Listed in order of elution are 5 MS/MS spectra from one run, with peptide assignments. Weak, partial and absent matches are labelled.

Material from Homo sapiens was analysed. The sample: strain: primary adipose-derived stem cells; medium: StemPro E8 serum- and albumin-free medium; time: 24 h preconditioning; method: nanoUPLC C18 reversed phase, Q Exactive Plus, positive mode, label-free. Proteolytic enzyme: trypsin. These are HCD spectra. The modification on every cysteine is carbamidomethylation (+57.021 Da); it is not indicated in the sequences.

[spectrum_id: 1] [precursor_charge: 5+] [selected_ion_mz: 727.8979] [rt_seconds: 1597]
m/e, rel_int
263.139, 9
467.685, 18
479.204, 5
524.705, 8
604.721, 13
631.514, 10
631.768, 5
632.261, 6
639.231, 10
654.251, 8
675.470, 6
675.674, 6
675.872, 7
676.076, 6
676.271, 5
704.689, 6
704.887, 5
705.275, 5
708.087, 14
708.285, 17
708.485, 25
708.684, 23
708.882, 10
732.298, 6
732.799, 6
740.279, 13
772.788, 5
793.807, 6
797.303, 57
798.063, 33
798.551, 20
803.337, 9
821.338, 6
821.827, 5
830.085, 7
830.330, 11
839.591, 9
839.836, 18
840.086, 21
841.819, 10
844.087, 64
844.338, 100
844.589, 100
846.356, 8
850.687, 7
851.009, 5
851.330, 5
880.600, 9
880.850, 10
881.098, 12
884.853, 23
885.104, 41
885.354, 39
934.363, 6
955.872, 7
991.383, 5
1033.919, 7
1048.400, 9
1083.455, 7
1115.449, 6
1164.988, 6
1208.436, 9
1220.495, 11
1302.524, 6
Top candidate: VYGKTCECDDRRCEDLDGVVCGGHGTCSCGR
Estimated confidence: 0.90
Calculated mass: 3634.4534 Da
Neutral mass: 3634.453 Da
Residues whose order the peaks leave open: G3-D10, R11-D15, L16-D17, S28-R31
Peaks accounted for: 797.303 (y7+); 708.485 (y30^5 13C2); 708.684 (y30^5 13C3); 467.685 (y8++); 708.285 (y30^5 13C); 708.087 (y30^5); 740.279 (y6+); 604.721 (y11++); 639.231 (y5+); 1048.400 (y10+); 263.139 (b2+); 803.337 (y21+++); 1208.436 (y11+); 846.356 (y16++); 654.251 (y12++); 524.705 (y10++); 675.872 (y29^5 13C2); 732.799 (y14++ 13C); 1115.449 (b18++); 732.298 (y14++); 675.470 (y29^5); 676.076 (y29^5 13C3); 1164.988 (b19++); 675.674 (y29^5 13C); 934.363 (y8+); 991.383 (y9+); 479.204 (y4+)

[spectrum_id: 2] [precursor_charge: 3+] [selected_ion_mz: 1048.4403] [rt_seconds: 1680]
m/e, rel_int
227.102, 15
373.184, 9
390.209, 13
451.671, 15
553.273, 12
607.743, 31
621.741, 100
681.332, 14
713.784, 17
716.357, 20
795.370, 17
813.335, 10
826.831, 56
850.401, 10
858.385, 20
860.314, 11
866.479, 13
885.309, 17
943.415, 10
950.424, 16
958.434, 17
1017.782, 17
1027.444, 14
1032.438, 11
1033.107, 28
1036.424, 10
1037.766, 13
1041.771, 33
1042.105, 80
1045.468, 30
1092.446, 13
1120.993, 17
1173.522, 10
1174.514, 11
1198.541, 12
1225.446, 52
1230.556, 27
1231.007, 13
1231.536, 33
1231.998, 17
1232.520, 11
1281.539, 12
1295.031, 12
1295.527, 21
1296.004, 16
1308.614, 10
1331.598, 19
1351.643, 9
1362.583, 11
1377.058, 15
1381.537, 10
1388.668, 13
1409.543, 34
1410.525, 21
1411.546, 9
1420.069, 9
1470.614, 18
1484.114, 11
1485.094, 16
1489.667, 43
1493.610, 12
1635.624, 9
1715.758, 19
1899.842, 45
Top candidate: [Acetyl]-CDNCRRPGGEPSPEGTTGQSYNQYSQR
Estimated confidence: 0.90
Calculated mass: 3142.3217 Da
Neutral mass: 3142.299 Da
Residues whose order the peaks leave open: C1-R5, R6-E10, P11-S12, P13-E14, G15-T16, S25-Q26
Peaks accounted for: 1899.842 (y17+); 1489.667 (y13+); 1045.468 (y8+); 1230.556 (y10+); 858.385 (y15++); 1715.758 (y15+); 1331.598 (y11+); 795.370 (y6+); 958.434 (y7+); 1231.998 (b22++); 950.424 (y17++); 1485.094 (b26++); 681.332 (y5+); 1027.444 (y8-H2O+); 390.209 (y3+); 1198.541 (y22++); 553.273 (y4+); 1173.522 (y9+); 1411.546 (b12-NH3+); 373.184 (y3-NH3+)

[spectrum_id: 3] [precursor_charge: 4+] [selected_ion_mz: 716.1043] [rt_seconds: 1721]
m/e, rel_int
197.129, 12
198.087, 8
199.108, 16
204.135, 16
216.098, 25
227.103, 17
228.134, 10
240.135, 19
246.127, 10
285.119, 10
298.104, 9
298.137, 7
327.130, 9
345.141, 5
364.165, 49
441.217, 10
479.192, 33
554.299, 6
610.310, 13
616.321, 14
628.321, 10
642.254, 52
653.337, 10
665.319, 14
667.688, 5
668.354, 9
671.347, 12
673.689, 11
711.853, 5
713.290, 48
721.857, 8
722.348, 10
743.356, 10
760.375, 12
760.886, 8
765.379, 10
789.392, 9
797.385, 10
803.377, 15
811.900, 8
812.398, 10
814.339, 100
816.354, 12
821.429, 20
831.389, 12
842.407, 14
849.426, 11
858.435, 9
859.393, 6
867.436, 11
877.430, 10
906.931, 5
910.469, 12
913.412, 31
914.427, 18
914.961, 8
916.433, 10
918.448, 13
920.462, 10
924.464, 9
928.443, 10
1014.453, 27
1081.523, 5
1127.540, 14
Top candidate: NTEKLNYGKEHQYKLTVTAYDCGK via the M+1 peak
Estimated confidence: 0.90
Calculated mass: 2859.3861 Da
Neutral mass: 2860.388 Da (M+1 peak)
Residues whose order the peaks leave open: N1-T2, K4-K9, H11-Q12, G23-K24
Peaks accounted for: 814.339 (y7+); 642.254 (y5+); 364.165 (y3+); 713.290 (y6+); 479.192 (y4+); 913.412 (y8+); 1014.453 (y9+); 216.098 (b2+); 204.135 (y2+); 803.377 (b13++); 1127.540 (y10+); 616.321 (b15+++); 842.407 (y14++); 867.436 (b14++); 228.134 (int LN); 628.321 (y11++); 858.435 (b14-H2O++); 327.130 (b3-H2O+); 721.857 (b12++); 914.961 (b15-H2O++); 198.087 (b2-H2O+); 345.141 (b3+); 906.931 (y15++)

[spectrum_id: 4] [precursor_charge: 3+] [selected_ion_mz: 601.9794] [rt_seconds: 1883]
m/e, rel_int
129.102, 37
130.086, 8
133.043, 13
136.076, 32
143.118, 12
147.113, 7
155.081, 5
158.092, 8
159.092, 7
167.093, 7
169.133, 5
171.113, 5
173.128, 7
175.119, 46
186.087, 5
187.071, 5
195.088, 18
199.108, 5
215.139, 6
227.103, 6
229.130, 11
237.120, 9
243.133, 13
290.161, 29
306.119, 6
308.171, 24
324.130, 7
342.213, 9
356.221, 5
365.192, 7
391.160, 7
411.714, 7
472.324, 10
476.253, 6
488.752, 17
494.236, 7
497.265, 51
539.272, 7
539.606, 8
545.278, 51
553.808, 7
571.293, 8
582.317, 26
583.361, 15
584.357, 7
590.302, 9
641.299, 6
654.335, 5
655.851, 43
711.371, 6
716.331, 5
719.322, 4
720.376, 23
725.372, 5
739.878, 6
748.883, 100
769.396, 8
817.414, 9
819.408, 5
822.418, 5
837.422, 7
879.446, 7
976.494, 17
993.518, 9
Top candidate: GLHGEFGLPGPAGPRGER
Estimated confidence: 0.90
Calculated mass: 1802.9176 Da
Neutral mass: 1802.916 Da
Residues whose order the peaks leave open: G1-L2, P9-E17
Peaks accounted for: 748.883 (y15++); 545.278 (y16+++); 497.265 (y10++); 175.119 (y1+); 655.851 (y13++); 290.161 (b3-H2O+); 582.317 (y12++); 308.171 (b3+); 720.376 (y14++); 195.088 (int HG); 976.494 (y10-NH3+); 488.752 (y10-NH3++); 143.118 (a2+); 993.518 (y10+); 817.414 (y16++); 158.092 (y1-NH3+); 411.714 (y8-NH3++); 167.093 (int HG-CO); 324.130 (int HGE); 365.192 (b4+); 391.160 (int GEFG); 879.446 (y9-NH3+); 553.808 (y11++); 494.236 (b5+); 641.299 (b6+); 711.371 (y14-H2O++); 739.878 (y15-H2O++); 306.119 (int HGE-H2O); 171.113 (b2+); 155.081 (int PG); 654.335 (y6-NH3+); 187.071 (int GE); 822.418 (y8-NH3+); 725.372 (y7-NH3+)

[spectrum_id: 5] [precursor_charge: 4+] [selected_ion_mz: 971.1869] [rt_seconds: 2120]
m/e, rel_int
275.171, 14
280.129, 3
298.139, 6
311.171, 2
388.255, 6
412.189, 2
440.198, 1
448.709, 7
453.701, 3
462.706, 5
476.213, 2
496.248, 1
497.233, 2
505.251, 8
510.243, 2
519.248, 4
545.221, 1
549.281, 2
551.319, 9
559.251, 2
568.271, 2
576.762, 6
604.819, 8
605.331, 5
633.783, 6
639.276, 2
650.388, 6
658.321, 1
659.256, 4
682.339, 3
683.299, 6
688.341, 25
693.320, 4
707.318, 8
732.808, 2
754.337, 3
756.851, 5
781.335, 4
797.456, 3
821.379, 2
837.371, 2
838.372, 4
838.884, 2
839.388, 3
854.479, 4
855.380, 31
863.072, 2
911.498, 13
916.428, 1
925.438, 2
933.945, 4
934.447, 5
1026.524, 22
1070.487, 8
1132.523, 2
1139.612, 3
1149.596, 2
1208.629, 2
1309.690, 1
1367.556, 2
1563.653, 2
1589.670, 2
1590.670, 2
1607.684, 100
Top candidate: IECVSAETTEDCIAKIMNGEADAM[Oxidation]SLDGGFVYIAGK
Estimated confidence: 0.45
Runners-up: IECVSAETTEDCIAKIM[Oxidation]NGEADAMSLDGGFVYIAGK - 0.45
Positional isomers that this scan does not fully resolve.
Neutral mass: 3880.718 Da
Peaks accounted for (best match): 1607.684 (b30-H2O++); 1026.524 (y10+); 275.171 (y3+); 911.498 (y9+); 551.319 (y5+); 505.251 (y10-NH3++); 604.819 (y12-H2O++); 650.388 (y6+); 388.255 (y4+); 854.479 (y8+); 797.456 (y7+); 1139.612 (y11+); 1208.629 (y12-H2O+)